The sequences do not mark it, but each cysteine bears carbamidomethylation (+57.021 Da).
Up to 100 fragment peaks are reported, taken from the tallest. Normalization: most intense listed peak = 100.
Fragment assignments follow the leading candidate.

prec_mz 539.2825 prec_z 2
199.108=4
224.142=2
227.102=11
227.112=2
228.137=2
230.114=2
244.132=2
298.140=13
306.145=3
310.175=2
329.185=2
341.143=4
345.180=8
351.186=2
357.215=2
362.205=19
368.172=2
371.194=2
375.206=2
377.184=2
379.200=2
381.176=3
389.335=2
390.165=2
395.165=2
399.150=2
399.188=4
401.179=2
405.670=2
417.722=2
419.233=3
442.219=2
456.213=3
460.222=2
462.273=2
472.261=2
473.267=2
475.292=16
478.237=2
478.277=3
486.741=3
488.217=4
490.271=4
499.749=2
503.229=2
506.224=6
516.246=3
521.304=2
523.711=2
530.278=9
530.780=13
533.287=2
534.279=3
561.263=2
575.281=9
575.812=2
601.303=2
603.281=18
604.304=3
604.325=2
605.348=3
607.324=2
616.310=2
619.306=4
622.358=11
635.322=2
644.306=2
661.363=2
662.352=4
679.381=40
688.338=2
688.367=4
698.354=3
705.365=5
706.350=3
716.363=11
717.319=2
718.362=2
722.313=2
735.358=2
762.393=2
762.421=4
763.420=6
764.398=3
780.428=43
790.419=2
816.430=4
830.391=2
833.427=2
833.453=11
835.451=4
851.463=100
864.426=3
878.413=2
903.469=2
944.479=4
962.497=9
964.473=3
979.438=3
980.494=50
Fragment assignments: y3+ +NTK = 362.205; y4+ +I = 475.292; y5+ +F = 622.358; y6+ +G = 679.381; y7+ +T = 780.428; y8+ +A = 851.463; y9+ +E = 980.494; b2+ +PE = 227.102; b3+ +A = 298.140; b4+ +T = 399.188; b5+ +G = 456.213; b6+ +F = 603.281; b7+ +I = 716.363; y3-NH3+ = 345.180; y6-H2O+ = 661.363; y6-NH3+ = 662.352; y7-H2O+ = 762.421; y8-H2O+ = 833.453; y8-NH3++ = 417.722; y9-H2O+ = 962.497; b4-H2O+ = 381.176; b7-H2O+ = 698.354; a2+ = 199.108; a4+ = 371.194; a6+ = 575.281; a7+ = 688.367; precursor-H2O++ = 530.278; internal-IN = 228.137; internal-ATG = 230.114; internal-TGF = 306.145; internal-INT = 329.185; internal-FIN = 375.206; internal-ATGF = 377.184; internal-TGFI = 419.233
Rank 1: PEATGFINTK
Match confidence: high
Next best: none in contention
Molecular formula: C48H76N12O16
Backbone bonds with an ion: 7 of 9
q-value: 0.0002
Precursor neutral mass: 1076.550 Da
Specificity: one end was not made by the enzyme
Stretches of unproven order: N8-K10

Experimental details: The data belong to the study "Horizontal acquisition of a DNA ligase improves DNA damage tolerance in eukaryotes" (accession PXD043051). The sample derives from Adineta vaga. Conditions of this sample: material: whole animal soluble protein extract. Digestion was done with trypsin. MS instrument: timsTOF Pro.